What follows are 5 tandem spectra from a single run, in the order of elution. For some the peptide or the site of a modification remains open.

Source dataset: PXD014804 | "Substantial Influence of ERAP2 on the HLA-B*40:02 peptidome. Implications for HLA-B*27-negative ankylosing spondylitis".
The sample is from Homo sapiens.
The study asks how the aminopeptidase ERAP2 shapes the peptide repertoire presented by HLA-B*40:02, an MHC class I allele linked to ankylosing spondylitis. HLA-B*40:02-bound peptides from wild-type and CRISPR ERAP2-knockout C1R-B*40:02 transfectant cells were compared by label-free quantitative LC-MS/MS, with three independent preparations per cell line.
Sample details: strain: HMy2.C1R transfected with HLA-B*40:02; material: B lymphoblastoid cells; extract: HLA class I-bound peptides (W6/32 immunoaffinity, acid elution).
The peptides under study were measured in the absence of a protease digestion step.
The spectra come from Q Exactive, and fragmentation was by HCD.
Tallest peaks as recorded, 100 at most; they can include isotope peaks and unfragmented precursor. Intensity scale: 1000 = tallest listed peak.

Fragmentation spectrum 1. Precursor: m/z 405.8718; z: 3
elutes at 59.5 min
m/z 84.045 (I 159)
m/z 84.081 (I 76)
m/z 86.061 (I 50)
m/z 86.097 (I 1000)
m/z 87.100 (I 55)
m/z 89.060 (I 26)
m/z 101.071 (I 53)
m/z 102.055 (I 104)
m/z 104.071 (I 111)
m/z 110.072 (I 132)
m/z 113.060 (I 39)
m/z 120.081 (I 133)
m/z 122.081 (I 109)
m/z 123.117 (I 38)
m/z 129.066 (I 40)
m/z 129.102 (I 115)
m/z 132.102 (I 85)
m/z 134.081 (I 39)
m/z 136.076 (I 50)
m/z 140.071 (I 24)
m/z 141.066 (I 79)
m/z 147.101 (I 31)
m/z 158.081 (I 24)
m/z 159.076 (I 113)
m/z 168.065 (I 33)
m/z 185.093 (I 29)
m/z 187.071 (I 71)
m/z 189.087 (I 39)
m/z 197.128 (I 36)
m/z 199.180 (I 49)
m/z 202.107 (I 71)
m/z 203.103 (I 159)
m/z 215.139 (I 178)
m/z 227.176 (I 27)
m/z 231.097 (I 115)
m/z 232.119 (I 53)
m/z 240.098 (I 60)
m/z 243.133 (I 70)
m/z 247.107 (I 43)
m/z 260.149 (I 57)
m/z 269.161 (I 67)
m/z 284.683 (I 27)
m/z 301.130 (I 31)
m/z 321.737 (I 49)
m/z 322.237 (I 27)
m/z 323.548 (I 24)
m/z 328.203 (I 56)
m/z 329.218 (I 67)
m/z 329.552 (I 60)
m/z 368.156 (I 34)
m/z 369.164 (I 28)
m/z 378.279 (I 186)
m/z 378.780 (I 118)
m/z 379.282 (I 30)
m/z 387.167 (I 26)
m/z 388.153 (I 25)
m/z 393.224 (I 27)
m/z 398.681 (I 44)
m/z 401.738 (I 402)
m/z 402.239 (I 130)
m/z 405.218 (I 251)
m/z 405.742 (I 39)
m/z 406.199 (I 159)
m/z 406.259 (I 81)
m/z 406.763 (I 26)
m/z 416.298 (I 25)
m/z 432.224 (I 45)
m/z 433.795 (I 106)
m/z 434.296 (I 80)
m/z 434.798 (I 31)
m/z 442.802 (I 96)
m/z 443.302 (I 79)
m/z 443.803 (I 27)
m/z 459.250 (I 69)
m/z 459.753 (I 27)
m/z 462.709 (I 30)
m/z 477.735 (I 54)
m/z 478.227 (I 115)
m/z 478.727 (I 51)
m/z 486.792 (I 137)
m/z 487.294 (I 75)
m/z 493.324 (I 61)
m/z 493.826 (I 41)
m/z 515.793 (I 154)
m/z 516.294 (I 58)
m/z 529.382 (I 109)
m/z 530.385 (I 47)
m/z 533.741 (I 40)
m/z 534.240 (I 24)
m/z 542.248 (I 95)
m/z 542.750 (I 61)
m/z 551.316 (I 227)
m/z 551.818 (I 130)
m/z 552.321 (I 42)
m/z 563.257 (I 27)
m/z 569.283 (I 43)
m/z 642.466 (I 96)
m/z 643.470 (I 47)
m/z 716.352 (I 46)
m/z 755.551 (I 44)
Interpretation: unassigned

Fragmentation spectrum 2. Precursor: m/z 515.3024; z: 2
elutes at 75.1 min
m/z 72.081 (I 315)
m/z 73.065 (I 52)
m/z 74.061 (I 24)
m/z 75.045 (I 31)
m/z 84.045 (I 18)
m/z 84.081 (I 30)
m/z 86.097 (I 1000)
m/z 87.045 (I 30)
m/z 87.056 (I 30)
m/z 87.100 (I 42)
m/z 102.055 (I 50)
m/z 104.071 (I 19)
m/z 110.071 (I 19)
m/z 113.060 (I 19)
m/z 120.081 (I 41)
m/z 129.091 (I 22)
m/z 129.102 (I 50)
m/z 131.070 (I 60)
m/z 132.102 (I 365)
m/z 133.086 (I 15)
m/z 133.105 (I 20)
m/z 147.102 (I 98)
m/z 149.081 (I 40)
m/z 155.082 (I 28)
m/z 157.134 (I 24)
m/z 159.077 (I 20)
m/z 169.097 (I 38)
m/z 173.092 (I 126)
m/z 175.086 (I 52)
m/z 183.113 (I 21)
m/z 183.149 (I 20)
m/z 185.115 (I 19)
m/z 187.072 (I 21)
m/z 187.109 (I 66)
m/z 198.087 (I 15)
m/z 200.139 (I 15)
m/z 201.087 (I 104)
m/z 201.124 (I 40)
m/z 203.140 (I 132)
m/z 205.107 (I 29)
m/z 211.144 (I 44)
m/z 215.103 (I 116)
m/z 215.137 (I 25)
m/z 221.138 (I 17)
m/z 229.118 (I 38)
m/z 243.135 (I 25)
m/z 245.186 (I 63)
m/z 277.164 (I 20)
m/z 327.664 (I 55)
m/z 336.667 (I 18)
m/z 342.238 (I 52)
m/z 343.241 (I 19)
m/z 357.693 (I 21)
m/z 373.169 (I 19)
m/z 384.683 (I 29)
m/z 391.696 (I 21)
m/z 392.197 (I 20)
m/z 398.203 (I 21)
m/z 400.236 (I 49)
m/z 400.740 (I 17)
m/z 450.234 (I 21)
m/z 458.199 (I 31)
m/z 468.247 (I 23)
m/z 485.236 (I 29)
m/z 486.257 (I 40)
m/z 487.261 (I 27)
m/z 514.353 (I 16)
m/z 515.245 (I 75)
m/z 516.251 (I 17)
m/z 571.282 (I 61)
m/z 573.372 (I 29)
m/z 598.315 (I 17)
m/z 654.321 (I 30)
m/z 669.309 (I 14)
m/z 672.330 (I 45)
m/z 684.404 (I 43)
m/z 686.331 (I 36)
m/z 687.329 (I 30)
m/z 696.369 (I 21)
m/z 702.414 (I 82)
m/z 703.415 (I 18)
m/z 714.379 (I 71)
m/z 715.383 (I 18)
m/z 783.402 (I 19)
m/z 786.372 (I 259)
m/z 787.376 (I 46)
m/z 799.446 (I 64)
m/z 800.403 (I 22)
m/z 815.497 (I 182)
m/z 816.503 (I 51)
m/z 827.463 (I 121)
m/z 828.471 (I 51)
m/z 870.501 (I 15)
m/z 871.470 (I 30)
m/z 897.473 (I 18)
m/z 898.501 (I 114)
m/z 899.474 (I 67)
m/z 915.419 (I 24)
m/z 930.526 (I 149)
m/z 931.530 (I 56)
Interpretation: VDLERTIAL
Estimated probability: 0.98
Formula: C45H80N12O15
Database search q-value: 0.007
Protein's organism: Homo sapiens
Fragment ions: 132.102 -> y1 +L, 203.140 -> y2 +A, 573.372 -> y5 +RTI, 702.414 -> y6 +E, 815.497 -> y7 +L, 930.526 -> y8 +D, 215.103 -> b2 +VD, 714.379 -> b6, 357.693 -> b6(2+), 827.463 -> b7 +I, 898.501 -> b8 +A, 684.404 -> y6-H2O, 696.369 -> b6-H2O, 187.109 -> a2, 870.501 -> a8, 201.124 -> int DL-CO, 229.118 -> int DL, 243.135 -> int LE, 72.081 -> V immonium, 74.061 -> T immonium, 84.045 -> E-H2O immonium, 86.097 -> L/I immonium, 102.055 -> E immonium, 87.100 -> L/I immonium isotope, 133.105 -> y1 isotope, 703.415 -> y6 isotope, 715.383 -> b6 isotope, 816.503 -> y7 isotope, 828.471 -> b7 isotope, 931.530 -> y8 isotope

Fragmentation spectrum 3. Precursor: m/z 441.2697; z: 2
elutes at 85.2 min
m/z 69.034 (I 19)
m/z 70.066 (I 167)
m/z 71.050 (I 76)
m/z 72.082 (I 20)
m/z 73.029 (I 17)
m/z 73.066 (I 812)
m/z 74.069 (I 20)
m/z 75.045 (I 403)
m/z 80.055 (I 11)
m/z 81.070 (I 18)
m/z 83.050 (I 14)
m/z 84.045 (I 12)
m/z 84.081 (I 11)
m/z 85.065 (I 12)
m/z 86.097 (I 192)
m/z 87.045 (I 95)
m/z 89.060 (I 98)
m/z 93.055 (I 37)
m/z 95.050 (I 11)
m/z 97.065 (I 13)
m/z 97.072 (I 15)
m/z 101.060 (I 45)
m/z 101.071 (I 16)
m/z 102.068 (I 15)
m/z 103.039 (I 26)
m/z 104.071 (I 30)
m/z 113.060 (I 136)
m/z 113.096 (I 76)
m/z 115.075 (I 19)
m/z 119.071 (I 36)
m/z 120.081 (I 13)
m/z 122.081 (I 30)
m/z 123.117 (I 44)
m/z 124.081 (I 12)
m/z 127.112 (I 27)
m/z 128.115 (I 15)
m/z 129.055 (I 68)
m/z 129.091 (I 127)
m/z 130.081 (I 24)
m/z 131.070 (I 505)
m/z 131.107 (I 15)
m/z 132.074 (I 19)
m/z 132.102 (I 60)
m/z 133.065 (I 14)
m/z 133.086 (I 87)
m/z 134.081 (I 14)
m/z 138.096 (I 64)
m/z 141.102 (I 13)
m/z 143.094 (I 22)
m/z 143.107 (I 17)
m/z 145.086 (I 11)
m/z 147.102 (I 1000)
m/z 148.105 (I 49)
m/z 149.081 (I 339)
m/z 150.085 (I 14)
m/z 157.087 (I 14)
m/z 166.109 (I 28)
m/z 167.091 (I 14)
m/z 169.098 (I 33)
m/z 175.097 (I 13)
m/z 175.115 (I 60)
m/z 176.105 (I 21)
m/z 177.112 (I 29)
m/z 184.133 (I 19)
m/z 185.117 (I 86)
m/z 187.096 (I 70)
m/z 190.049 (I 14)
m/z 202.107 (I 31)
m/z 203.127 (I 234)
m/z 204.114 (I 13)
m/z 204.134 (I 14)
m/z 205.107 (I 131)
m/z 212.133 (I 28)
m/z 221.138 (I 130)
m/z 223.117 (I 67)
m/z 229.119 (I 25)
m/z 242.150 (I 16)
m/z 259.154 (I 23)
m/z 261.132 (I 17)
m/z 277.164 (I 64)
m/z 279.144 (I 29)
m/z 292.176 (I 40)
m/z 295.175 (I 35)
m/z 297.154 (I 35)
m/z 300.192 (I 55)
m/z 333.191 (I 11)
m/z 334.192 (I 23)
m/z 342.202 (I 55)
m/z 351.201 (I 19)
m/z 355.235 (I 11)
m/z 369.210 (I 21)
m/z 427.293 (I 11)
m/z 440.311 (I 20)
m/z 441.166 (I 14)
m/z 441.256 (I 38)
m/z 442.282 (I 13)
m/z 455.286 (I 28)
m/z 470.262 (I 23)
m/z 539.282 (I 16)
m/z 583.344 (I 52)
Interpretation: none found

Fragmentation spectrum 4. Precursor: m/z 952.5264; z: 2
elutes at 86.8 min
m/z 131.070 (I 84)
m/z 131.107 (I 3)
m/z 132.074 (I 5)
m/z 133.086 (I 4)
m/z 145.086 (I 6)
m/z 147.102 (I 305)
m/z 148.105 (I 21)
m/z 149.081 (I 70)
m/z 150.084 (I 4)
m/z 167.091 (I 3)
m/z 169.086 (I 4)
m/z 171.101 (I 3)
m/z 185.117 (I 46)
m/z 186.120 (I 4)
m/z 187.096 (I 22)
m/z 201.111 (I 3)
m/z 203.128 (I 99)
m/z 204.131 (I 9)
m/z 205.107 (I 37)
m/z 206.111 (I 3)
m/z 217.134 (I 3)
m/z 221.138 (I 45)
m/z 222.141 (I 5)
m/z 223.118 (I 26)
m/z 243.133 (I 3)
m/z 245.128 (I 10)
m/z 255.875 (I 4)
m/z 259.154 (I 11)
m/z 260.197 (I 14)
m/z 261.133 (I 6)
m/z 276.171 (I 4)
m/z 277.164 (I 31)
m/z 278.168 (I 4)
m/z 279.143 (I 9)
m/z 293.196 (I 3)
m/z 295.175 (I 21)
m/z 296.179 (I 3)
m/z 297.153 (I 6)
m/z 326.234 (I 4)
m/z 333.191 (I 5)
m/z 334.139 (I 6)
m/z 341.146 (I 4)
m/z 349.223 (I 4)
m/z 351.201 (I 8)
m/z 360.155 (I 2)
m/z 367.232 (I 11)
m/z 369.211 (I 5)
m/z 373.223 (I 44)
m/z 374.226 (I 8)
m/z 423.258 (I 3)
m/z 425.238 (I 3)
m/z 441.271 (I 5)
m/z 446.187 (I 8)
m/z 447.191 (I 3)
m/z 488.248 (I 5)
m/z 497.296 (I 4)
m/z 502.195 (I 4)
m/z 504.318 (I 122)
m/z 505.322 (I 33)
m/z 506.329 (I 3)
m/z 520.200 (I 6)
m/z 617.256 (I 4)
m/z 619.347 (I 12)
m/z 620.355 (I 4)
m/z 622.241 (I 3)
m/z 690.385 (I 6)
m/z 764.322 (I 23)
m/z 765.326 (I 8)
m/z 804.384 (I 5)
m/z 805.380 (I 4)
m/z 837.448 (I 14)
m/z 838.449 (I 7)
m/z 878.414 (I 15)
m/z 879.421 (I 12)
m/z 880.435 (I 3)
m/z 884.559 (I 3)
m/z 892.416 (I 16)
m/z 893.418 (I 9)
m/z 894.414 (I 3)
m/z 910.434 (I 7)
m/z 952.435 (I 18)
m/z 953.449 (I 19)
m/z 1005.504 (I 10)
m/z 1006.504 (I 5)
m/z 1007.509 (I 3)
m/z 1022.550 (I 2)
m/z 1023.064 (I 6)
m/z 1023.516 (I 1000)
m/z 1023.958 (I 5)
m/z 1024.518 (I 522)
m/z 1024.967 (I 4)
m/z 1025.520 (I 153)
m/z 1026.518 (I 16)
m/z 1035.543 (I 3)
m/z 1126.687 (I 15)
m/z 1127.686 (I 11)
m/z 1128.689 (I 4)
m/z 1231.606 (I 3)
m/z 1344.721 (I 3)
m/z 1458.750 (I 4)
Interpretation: unidentified

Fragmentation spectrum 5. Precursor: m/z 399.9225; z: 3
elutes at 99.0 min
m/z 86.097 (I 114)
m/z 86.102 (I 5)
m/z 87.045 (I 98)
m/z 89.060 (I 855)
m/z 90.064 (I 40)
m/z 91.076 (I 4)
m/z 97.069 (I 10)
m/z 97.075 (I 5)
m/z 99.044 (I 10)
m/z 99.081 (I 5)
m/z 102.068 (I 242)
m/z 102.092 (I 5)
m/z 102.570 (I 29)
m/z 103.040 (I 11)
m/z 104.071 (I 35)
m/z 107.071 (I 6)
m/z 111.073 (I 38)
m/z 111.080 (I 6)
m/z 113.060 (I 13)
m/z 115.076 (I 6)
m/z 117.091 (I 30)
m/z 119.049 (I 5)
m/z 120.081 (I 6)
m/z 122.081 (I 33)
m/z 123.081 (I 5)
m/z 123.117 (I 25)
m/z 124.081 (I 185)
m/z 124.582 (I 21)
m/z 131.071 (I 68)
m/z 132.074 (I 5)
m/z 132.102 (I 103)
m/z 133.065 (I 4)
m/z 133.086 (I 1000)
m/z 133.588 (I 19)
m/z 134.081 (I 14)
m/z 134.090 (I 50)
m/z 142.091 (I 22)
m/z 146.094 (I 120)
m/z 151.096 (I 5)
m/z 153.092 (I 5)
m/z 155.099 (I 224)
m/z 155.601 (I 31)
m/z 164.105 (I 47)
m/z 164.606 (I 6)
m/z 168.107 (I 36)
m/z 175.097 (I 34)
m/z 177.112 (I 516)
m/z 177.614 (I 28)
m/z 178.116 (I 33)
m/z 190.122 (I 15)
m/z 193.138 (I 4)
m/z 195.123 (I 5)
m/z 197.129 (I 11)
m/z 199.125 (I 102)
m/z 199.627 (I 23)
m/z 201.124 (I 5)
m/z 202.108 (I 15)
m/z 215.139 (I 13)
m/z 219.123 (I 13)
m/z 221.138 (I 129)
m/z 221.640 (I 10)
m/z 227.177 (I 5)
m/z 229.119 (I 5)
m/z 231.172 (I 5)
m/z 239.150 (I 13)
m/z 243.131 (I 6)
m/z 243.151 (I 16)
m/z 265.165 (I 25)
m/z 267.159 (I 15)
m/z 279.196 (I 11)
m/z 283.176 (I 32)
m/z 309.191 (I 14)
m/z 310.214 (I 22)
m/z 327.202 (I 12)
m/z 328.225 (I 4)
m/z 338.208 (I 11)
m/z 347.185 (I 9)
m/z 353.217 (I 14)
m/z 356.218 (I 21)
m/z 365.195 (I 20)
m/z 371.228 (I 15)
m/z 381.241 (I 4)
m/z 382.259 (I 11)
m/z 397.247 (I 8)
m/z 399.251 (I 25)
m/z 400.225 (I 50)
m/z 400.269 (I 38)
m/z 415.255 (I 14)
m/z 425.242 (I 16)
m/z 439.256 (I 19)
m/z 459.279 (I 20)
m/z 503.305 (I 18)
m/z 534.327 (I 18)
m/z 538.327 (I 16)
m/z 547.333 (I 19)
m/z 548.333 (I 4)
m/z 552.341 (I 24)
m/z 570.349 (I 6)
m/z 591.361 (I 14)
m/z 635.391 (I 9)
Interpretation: unidentified